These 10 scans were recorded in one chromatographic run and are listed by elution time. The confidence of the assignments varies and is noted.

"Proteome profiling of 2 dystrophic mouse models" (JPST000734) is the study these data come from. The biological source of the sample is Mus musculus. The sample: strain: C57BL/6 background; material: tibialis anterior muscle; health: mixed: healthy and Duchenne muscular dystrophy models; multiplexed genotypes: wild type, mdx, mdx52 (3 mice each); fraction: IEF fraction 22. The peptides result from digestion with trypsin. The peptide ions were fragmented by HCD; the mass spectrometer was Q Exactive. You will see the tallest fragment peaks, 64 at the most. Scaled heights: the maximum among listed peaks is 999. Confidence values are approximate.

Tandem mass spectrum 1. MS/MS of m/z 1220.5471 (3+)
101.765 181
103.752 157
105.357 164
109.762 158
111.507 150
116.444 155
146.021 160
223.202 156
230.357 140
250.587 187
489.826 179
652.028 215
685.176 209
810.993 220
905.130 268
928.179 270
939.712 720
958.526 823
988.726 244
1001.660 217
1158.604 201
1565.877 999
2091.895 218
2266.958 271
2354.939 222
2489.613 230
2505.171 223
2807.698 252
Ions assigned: none
Candidate peptides: unassigned

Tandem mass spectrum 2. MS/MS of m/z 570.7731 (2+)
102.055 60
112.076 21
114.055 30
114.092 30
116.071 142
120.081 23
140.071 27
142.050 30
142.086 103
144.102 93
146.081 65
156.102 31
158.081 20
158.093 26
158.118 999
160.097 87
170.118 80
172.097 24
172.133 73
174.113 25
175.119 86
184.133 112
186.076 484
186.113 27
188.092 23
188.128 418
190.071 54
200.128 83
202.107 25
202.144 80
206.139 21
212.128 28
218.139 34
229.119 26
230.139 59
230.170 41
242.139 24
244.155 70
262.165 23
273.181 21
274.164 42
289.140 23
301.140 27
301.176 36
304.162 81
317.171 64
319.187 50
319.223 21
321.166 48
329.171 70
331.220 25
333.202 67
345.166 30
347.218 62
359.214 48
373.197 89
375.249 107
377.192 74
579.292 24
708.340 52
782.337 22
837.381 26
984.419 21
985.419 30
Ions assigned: y1 = 175.119, y2 = 304.162, y6 = 782.337, b1 = 359.214, b3 = 579.292, b4 = 708.340, b5 = 837.381, y1-NH3 = 158.093, a1 = 331.220, imm(E) = 102.055, cleaved tag = 230.170
Candidate peptides:
* (+229.16)-EYGEEER (0.45)
* something else (0.55)

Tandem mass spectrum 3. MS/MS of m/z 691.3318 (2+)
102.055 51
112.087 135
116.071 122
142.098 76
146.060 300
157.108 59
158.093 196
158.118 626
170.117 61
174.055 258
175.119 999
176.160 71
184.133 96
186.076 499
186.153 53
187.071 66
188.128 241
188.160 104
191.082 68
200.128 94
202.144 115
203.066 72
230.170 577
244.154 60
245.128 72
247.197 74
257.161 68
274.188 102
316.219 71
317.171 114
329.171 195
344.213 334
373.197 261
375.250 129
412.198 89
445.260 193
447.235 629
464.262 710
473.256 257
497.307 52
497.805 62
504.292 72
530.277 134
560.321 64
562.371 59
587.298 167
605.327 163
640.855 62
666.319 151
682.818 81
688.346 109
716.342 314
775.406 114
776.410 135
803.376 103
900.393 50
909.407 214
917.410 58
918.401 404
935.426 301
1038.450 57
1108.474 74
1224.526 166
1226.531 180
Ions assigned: none
Candidate peptides: no reliable match

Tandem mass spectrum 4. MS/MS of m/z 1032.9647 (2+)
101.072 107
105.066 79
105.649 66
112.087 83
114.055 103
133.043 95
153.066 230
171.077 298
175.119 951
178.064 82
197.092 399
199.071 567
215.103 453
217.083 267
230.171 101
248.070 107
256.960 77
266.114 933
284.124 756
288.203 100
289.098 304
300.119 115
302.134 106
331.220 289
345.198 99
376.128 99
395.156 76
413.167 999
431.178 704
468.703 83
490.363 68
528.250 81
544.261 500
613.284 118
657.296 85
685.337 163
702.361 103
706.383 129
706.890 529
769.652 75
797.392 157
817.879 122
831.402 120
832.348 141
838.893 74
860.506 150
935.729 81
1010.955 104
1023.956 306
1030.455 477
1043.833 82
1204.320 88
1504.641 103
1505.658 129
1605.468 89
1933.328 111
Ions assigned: y1 = 175.119, y2 = 331.220, y5 = 702.361, y6 = 831.402, y13(2+) = 817.879, b1 = 114.055, b2 = 215.103, b3 = 302.134, b4 = 431.178, b5 = 544.261, y5-NH3 = 685.337, y8-NH3 = 1030.455, y12-NH3 = 1504.641, b2-H2O = 197.092, b3-H2O = 284.124, b4-H2O = 413.167, b6-H2O = 613.284, precursor-H2O(2+) = 1023.956, internal SE-H2O = 199.071, internal SE = 217.083, internal SC(+57.02) = 248.070, internal C(+57.02)Q = 289.098, internal SC(+57.02)Q = 376.128, internal NQER = 528.250, imm(Q) = 101.072, imm(R-NH3) = 112.087, imm(C(cam)) = 133.043
Candidate peptides:
* (+42.01)-ATSELSC(+57.02)QVSEENQERR (0.99)
PTMs: acetylation on the N-terminus and carbamidomethylation on C7

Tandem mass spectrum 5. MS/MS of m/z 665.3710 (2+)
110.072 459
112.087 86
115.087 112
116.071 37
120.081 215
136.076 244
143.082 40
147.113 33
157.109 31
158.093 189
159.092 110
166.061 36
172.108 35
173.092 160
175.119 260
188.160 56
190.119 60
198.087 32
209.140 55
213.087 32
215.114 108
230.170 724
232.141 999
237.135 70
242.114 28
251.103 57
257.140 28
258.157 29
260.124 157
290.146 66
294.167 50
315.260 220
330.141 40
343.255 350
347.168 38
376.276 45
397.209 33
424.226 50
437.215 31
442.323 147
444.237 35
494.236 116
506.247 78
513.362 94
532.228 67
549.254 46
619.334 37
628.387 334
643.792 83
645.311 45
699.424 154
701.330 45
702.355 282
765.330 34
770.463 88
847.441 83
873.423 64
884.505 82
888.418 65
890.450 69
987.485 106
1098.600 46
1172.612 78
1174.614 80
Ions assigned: y1 = 175.119, y2 = 232.141, y3 = 347.168, y7 = 702.355, y9 = 888.418, y10 = 987.485, b1 = 343.255, b2 = 442.323, b3 = 513.362, b4 = 628.387, b5 = 699.424, b6 = 770.463, b7 = 884.505, b9 = 1098.600, y1-H2O = 157.109, y1-NH3 = 158.093, y2-NH3 = 215.114, y3-NH3 = 330.141, a1 = 315.260, internal AA-CO = 115.087, internal AA = 143.082, imm(R-NH3) = 112.087, cleaved tag = 230.170
Candidate peptides:
* (+229.16)-IVADAANVDGR (0.99)
PTMs: a TMT 6/10/11-plex tag on the N-terminus

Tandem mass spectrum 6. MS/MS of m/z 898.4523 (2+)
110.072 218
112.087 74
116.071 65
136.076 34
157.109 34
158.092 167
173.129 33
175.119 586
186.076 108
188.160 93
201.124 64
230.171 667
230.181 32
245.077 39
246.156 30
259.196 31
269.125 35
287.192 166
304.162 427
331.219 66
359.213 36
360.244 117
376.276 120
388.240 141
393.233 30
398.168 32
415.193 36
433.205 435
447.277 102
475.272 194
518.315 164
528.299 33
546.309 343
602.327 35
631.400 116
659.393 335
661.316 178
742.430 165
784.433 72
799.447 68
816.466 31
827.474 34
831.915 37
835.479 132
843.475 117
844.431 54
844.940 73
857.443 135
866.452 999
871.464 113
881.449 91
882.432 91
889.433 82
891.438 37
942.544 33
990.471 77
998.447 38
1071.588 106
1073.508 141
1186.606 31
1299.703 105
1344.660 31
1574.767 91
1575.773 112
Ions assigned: y1 = 175.119, y2 = 304.162, y3 = 433.205, y5 = 661.316, y7 = 889.433, y8 = 990.471, b1 = 287.192, b2 = 388.240, b3 = 475.272, b4 = 546.309, b5 = 659.393, y1-H2O = 157.109, y1-NH3 = 158.092, y3-H2O = 415.193, y9-CH4SO = 1073.508, y12-CH4SO = 1344.660, b4-H2O = 528.299, b6-CH4SO = 742.430, b7-CH4SO = 843.475, b8-CH4SO = 942.544, b9-CH4SO = 1071.588, b11-CH4SO = 1299.703, a1 = 259.196, a2 = 360.244, a3 = 447.277, a4 = 518.315, a5 = 631.400, precursor-CH4SO(2+) = 866.452, internal TV-CO = 173.129, internal TV = 201.124, internal DE = 245.077, imm(R-NH3) = 112.087, cleaved tag = 230.171
Candidate peptides:
* (+229.16)-GTSALM(+15.99)TVELDEER (0.99)
PTMs: a TMT 6/10/11-plex tag on the N-terminus and oxidation on M6

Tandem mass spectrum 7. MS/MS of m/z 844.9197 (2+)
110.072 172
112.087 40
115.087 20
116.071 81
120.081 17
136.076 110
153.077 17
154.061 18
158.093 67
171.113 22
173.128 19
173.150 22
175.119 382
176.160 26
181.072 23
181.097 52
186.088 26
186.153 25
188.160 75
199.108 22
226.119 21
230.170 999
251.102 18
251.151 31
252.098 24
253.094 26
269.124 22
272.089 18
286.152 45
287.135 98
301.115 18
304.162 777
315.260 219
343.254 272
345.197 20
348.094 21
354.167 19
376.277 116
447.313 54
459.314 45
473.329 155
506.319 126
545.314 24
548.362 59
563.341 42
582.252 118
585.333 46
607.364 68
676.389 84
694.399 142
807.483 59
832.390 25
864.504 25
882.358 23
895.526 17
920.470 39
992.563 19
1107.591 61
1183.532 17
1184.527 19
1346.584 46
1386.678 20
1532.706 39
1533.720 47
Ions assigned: none
Candidate peptides: not identified

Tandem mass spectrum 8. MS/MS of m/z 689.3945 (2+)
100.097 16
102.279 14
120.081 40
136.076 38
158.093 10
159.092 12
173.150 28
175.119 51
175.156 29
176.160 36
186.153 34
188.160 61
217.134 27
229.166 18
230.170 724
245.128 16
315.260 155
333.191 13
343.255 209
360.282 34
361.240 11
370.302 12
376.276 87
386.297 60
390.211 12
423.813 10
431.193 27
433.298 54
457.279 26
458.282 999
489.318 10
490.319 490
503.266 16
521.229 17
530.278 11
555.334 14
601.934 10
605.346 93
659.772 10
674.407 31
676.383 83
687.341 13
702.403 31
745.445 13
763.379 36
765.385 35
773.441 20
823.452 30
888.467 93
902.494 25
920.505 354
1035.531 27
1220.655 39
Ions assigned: y1 = 376.276, y2 = 433.298, y3 = 490.319, y4 = 605.346, y5 = 676.383, y6 = 823.452, y7 = 920.505, y8 = 1035.531, b1 = 343.255, b2 = 458.282, b3 = 555.334, b4 = 702.403, b5 = 773.441, b6 = 888.467, y7-H2O = 902.494, a1 = 315.260, a4 = 674.407, a5 = 745.445, internal PF-CO = 217.134, internal PF = 245.128, internal DPFA = 431.193, imm(F) = 120.081, cleaved tag = 230.170
Candidate peptides:
* (+229.16)-LDPFADGGK(+229.16) (0.99)
PTMs: a TMT 6/10/11-plex tag on the N-terminus and a TMT 6/10/11-plex tag on K9

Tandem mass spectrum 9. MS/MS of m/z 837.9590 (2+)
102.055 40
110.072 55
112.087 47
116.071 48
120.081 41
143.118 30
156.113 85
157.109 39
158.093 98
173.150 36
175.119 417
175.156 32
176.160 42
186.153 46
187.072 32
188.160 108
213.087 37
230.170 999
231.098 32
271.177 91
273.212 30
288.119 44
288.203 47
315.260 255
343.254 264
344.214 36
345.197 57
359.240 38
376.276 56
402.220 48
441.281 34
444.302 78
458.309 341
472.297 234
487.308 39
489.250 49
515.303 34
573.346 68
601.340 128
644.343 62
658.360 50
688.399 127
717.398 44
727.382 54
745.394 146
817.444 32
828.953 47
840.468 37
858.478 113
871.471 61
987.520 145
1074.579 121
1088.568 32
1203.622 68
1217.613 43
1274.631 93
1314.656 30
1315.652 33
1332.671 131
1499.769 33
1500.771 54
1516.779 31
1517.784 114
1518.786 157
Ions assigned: y1 = 175.119, y2 = 288.203, y4 = 458.309, y6 = 688.399, y7 = 817.444, y10 = 1074.579, y11 = 1203.622, y12 = 1332.671, b1 = 343.254, b2 = 472.297, b3 = 601.340, b4 = 658.360, b5 = 745.394, b6 = 858.478, b7 = 987.520, b8 = 1088.568, b9 = 1217.613, b10 = 1274.631, y1-H2O = 157.109, y1-NH3 = 158.093, y2-NH3 = 271.177, y4-NH3 = 441.281, y12-H2O = 1314.656, b5-H2O = 727.382, b6-H2O = 840.468, a1 = 315.260, a2 = 444.302, a3 = 573.346, a5 = 717.398, precursor-H2O(2+) = 828.953, internal EG = 187.072, internal ET-H2O = 213.087, internal ET = 231.098, internal TEG = 288.119, imm(E) = 102.055, imm(R-NH3) = 112.087, cleaved tag = 230.170, y12-H2O M+1 = 1315.652
Candidate peptides:
* (+229.16)-IEEGSLETEGLLR (0.99)
PTMs: a TMT 6/10/11-plex tag on the N-terminus

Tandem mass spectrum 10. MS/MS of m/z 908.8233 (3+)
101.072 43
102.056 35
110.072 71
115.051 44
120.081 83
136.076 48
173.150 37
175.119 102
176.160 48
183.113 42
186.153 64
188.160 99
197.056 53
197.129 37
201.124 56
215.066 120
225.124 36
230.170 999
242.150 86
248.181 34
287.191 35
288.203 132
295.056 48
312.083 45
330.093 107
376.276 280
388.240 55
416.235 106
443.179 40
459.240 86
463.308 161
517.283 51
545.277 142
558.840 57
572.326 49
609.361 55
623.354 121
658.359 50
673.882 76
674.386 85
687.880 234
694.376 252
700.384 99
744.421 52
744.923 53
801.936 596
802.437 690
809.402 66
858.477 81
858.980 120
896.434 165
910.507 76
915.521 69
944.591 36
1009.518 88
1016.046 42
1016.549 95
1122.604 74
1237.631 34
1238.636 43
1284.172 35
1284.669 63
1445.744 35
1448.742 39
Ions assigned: y1 = 376.276, y2 = 463.308, y4 = 694.376, y5 = 809.402, y6 = 896.434, y7 = 1009.518, y8 = 1122.604, y9 = 1237.631, b1 = 287.191, b2 = 416.235, b3 = 545.277, b4 = 658.359, b6(2+) = 558.840, b7(2+) = 623.354, b8(2+) = 687.880, b9(2+) = 744.421, b10(2+) = 801.936, b11(2+) = 858.477, b14(2+) = 1016.046, a2 = 388.240, a3 = 517.283, imm(E) = 102.056, cleaved tag = 230.170, b9(2+) M+1 = 744.923, b10(2+) M+1 = 802.437, b11(2+) M+1 = 858.980, b14(2+) M+1 = 1016.549, y9 M+1 = 1238.636
Candidate peptides:
* (+229.16)-GEEITK(+229.16)EEIDILSDAC(+57.02)SK(+229.16) (0.99)
PTMs: a TMT 6/10/11-plex tag on the N-terminus, a TMT 6/10/11-plex tag on K6, carbamidomethylation on C16 and a TMT 6/10/11-plex tag on K18